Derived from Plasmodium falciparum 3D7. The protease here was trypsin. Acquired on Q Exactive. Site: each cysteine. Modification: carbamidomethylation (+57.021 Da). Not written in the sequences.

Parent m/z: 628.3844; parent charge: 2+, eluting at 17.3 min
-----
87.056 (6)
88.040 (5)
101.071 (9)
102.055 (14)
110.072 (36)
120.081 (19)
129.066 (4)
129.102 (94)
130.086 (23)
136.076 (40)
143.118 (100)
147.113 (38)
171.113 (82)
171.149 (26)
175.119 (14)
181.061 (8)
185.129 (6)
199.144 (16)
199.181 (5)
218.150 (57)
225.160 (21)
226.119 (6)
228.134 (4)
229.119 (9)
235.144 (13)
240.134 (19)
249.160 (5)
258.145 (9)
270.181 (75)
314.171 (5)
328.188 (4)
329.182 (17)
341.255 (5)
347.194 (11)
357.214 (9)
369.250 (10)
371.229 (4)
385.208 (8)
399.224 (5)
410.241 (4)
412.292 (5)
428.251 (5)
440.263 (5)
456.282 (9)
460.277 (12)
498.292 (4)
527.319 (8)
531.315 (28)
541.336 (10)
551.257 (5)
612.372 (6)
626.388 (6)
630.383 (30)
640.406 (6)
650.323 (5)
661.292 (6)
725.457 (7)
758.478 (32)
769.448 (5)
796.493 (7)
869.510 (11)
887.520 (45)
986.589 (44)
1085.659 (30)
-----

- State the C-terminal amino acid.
  Lysine, K.

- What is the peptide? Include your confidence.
  GIVVEKVAIEAK (confidence 0.99)

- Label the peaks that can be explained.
  immonium E	102.055
y1-H2O	129.102
y1-NH3	130.086
a2	143.118
y1	147.113
b2	171.113
VV-CO internal	171.149
AI internal	185.129
VV internal	199.144
y2	218.150
VE internal	229.119
EK-H2O internal	240.134
EK internal	258.145
b3	270.181
AIE internal	314.171
VVE internal	328.188
y3-H2O	329.182
a4	341.255
y3	347.194
VEK internal	357.214
b4	369.250
y7-NH3²⁺	371.229
AIEA internal	385.208
KVAI internal	412.292
EKVA internal	428.251
VVEK internal	456.282
y4	460.277
b5	498.292
y5	531.315
y6-H2O	612.372
b6	626.388
y6	630.383
b7	725.457
y7	758.478
b8	796.493
y8-H2O	869.510
y8	887.520
y9	986.589
y10	1085.659